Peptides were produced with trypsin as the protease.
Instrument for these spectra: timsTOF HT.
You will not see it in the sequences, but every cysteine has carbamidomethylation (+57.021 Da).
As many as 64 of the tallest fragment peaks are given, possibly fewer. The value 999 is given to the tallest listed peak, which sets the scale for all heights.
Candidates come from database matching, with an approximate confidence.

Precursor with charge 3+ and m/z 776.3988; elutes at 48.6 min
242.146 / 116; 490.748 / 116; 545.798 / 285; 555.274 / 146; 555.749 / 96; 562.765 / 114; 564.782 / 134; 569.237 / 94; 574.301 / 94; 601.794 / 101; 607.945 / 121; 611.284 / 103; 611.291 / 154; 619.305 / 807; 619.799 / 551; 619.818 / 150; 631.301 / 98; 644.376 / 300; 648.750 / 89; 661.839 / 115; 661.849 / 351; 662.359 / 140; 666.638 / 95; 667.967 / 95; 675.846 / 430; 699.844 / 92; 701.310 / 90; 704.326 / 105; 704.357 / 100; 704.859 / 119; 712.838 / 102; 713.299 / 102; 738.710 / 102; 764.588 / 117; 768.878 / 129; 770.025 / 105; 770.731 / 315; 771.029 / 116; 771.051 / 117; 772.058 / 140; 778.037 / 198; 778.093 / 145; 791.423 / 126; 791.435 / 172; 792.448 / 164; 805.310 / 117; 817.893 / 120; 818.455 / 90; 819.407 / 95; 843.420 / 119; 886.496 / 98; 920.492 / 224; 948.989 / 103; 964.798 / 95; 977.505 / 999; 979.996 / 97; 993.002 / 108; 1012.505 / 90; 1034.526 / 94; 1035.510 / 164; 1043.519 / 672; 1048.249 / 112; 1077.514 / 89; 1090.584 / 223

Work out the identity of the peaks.
y5 at 644.376 | y6 +F at 791.435 | y7 +E at 920.492 | y8 +G at 977.505 | y9 +I at 1090.584 | y9 2+ at 545.798 | y17 2+ at 1043.519 | b2 +IQ at 242.146 | b8 2+ at 490.748 | b9 2+ +E at 555.274 | b10 2+ +Q at 619.305 | b11 2+ +I at 675.846 | b12 2+ +G at 704.357 | b13 2+ +E at 768.878 | b17 2+ at 1012.505 | y17-H2O 2+ at 1034.526 | p-NH3 3+ at 770.731 | b12 2+ 13C at 704.859

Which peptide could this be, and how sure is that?
IQQVLHTCEQIGEFNLIER
Confidence: 99%

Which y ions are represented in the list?
y5, y6, y7, y8, y9 and y17.

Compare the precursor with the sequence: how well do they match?
With a calculated m/z of 776.3986, the error comes to +0.3 ppm.

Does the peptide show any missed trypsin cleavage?
There are none.

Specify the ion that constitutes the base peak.
Assignment for m/z 977.505: y8, i.e. the last 8 residues (GEFNLIER), charge 1+.